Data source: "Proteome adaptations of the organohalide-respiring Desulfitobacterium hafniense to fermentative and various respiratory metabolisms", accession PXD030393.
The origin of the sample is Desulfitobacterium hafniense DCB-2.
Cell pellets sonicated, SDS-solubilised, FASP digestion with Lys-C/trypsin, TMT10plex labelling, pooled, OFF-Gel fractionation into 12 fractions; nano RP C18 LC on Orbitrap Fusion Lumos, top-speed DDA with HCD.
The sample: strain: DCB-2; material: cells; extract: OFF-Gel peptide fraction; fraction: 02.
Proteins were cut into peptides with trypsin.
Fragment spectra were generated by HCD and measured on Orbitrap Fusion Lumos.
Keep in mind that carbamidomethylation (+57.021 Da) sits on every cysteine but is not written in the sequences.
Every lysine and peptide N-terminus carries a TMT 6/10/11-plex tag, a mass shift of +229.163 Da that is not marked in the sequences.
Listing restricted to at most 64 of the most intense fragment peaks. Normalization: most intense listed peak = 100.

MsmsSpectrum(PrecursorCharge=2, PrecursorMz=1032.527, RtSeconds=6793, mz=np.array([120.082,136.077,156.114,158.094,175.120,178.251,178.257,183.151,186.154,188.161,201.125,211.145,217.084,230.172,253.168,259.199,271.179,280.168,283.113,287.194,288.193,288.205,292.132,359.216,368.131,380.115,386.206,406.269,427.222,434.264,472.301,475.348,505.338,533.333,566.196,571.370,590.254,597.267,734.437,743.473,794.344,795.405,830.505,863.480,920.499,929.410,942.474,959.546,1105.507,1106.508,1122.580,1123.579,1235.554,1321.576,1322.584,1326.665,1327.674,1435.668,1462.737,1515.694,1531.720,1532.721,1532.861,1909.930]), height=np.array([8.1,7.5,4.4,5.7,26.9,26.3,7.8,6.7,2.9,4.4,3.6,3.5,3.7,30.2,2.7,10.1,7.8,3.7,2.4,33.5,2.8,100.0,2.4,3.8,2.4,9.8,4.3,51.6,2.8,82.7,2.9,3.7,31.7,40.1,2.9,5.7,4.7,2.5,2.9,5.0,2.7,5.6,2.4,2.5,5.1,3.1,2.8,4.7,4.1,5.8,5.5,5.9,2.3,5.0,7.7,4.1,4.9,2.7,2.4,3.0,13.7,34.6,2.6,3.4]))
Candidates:
- GFVPLSEM[Dioxidation]FGYATDLR | 90%
Formula: C91[13C]4H143N20[15N]O28S
Calculated mass: 2063.0237 Da
Backbone bonds with an ion: 11 of 15
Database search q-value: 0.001
Neutral mass: 2063.039 Da
Order taken from the database: P4-L5, Y11-D14
Fragment assignments:
* 288.205 = y(2)
* 434.264 = b(2)
* 406.269 = a(2)
* 533.333 = b(3)
* 287.194 = b(1)
* 505.338 = a(3)
* 230.172 = whole tag
* 175.120 = y(1)
* 1531.720 = y(13)
* 259.199 = a(1)
* 380.115 = SEM[Dioxidation] internal
* 120.082 = Imm-F
* 271.179 = y(2)-NH3
* 1322.584 = y(11) isotope
* 136.077 = Imm-Y
* 183.151 = PL-CO internal
* 1123.579 = b(8) isotope
* 158.094 = y(1)-NH3
* 795.405 = y(7)
* 1122.580 = b(8)
* 1321.576 = y(11)
* 743.473 = b(5)
* 1327.674 = b(10) isotope
* 590.254 = PLSEM[Dioxidation] internal
* 959.546 = b(7)
* 386.206 = y(3)-NH3
* 1326.665 = b(10)
* 1105.507 = y(9)
* 217.084 = SE internal
* 201.125 = LS internal
* 211.145 = PL internal
* 427.222 = PLSE internal
* 942.474 = y(8)
* 292.132 = GYA internal
* 368.131 = M[Dioxidation]FG internal
* 830.505 = b(6)